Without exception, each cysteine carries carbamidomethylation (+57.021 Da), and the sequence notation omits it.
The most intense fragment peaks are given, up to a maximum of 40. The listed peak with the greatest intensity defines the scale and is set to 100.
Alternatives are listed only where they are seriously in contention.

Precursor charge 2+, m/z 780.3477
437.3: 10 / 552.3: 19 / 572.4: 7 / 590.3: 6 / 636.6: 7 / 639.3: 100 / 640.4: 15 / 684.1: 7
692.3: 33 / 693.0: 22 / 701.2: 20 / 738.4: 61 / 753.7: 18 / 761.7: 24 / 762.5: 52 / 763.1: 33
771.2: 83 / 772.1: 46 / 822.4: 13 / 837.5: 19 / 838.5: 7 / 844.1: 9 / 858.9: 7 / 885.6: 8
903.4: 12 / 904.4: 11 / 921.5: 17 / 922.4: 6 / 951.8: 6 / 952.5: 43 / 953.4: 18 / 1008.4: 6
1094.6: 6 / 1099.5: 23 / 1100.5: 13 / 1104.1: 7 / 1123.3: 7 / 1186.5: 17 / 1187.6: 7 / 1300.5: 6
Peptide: ASTNSFDVVSDFDR - good, 90%
Modified residues: none
Monoisotopic mass: 1558.6900 Da
Precursor mass error: -5.8 ppm
Observed mass: 1558.681 Da
Matched peaks: y3 (437.3), y4 (552.3), b6-H2O (590.3), y5 (639.3), y5 isotope (640.4), y12-H2O++ (692.3), y12++ (701.2), y6 (738.4), prec-H2O++ (771.2), b8 (822.4), y7 (837.5), y7 isotope (838.5), b9-H2O (903.4), b9 (921.5), b9 isotope (922.4), y8 (952.5), y8 isotope (953.4), b10 (1008.4), y9 (1099.5), y9 isotope (1100.5), y10 (1186.5), y10 isotope (1187.6), y11 (1300.5)

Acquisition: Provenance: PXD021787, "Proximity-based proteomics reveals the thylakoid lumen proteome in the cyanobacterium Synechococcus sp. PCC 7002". The study's record names Synechococcus sp. and Picosynechococcus sp. PCC 7002. The proteins were cleaved with trypsin. Instrument: Q Exactive HF-X. MS2 resolution: low (0.5 m/z tolerance).